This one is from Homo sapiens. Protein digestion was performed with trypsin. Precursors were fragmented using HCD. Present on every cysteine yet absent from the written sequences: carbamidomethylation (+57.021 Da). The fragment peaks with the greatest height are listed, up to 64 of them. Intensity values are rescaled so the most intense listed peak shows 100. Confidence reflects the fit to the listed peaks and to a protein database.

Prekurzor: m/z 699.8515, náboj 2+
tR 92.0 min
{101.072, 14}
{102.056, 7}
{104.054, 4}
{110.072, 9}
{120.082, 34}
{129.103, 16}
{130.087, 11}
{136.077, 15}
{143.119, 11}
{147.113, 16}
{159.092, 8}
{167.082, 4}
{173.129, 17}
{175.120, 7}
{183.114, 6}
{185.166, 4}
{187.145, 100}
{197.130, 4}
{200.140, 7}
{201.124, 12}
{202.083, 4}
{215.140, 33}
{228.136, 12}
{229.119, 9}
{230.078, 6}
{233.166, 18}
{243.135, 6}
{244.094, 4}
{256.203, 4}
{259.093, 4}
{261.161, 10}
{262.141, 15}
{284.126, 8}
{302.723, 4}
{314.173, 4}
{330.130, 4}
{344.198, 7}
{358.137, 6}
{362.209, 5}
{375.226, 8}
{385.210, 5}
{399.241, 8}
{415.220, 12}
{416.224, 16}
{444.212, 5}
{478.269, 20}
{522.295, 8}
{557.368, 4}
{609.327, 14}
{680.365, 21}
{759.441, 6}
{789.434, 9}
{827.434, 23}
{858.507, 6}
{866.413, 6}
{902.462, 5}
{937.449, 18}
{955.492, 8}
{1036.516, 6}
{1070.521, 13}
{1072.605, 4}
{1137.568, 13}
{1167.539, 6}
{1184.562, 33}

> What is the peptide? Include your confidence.
TLNN(+0.98)QFASFIDK, probability 98%

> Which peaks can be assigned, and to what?
imm(Q)	101.072
imm(F)	120.082
y1-H2O	129.103
y1-NH3	130.087
y1	147.113
a2	187.145
b2-H2O	197.130
int. LN-CO	200.140
int. ID-CO	201.124
int. NN(+0.98)-CO	202.083
b2	215.140
int. LN	228.136
int. ID	229.119
int. NN(+0.98)	230.078
int. FI-CO	233.166
int. N(+0.98)Q	244.094
int. FI	261.161
y2	262.141
int. NN(+0.98)Q	358.137
y3	375.226
b4	444.212
y4	522.295
y5	609.327
y6	680.365
y7	827.434
y8	955.492
y9	1070.521
b10	1137.568
y10-NH3	1167.539
y10	1184.562

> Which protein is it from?
Keratin, type II cytoskeletal 78 (KRT78, Q8N1N4), residues 117 to 128.

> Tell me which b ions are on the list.
b2, b4 and b10.

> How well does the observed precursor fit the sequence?
Calculated m/z 699.8486 implies an error of +4.1 ppm.

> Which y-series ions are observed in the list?
y1, y2, y3, y4, y5, y6, y7, y8, y9 and y10.